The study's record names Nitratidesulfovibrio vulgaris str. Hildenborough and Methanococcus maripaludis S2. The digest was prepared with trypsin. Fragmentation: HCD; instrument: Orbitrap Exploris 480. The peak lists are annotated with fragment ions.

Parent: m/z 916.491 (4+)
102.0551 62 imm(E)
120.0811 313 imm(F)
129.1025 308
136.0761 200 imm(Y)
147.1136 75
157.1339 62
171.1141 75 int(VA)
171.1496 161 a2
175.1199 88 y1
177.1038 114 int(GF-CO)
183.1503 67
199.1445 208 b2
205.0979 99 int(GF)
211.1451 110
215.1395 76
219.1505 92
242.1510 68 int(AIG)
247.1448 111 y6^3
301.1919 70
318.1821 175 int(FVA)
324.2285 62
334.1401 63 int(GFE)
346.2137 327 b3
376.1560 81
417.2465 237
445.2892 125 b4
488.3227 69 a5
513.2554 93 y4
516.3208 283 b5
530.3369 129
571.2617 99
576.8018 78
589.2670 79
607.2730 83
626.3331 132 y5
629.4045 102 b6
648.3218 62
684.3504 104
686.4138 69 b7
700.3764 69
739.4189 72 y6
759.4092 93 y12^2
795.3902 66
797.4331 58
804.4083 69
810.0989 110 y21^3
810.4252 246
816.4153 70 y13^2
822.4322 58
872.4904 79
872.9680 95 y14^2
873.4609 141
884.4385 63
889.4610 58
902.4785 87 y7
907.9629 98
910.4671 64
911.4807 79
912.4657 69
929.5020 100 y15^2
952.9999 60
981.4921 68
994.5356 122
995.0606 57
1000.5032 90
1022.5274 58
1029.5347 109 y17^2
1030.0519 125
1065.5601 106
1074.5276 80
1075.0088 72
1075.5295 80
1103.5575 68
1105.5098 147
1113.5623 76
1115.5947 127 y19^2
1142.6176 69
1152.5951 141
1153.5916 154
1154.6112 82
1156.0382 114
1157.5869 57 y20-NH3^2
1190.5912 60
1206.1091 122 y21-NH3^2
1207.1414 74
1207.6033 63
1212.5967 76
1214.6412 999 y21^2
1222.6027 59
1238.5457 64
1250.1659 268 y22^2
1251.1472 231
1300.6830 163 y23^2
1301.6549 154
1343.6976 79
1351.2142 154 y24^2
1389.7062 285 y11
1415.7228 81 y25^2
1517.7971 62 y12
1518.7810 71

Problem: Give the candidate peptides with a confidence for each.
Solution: VVFVAIGFETTAPTTAAELLNKPENFYILNSHR, near certain

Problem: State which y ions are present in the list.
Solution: y1, y4, y5, y6, y7, y11, y12, y13, y14, y15, y17, y19, y21, y22, y23, y24 and y25.